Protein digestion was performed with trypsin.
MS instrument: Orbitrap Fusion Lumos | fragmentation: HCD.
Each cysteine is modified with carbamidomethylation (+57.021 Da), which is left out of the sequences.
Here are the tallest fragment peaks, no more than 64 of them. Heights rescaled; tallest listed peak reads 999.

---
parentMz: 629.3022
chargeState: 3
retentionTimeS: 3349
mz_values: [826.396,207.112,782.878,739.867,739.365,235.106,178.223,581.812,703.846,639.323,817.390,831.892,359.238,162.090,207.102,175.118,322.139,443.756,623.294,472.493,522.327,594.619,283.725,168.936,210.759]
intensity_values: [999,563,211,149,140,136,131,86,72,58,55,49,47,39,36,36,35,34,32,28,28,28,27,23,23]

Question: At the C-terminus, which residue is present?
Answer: Residue: arginine (R).

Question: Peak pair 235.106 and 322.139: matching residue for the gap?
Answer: The interval measures 87.033 and matches serine (S), residue mass 87.032.

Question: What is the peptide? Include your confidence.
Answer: SFSSAEDFEREIEALR
Chance of being right: 99%

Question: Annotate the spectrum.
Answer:
175.118	y1
207.112	a2
235.106	b2
322.139	b3
359.238	y3
443.756	y7++
581.812	y9++
623.294	prec-H2O+++
639.323	y10++
703.846	y11++
739.365	y12++
739.867	y12++ 13C
782.878	y13++
817.390	y14-H2O++
826.396	y14++

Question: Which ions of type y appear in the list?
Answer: y1, y3, y7, y9, y10, y11, y12, y13 and y14.

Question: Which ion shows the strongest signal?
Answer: m/z 826.396 corresponds to y14++, i.e. the last 14 residues (SSAEDFEREIEALR), charge 2+.

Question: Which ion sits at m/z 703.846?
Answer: m/z 703.846 is y11++: the last 11 residues (EDFEREIEALR), charge 2+.

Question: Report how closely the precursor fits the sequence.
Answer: Calc. m/z 629.3024, error -0.3 ppm.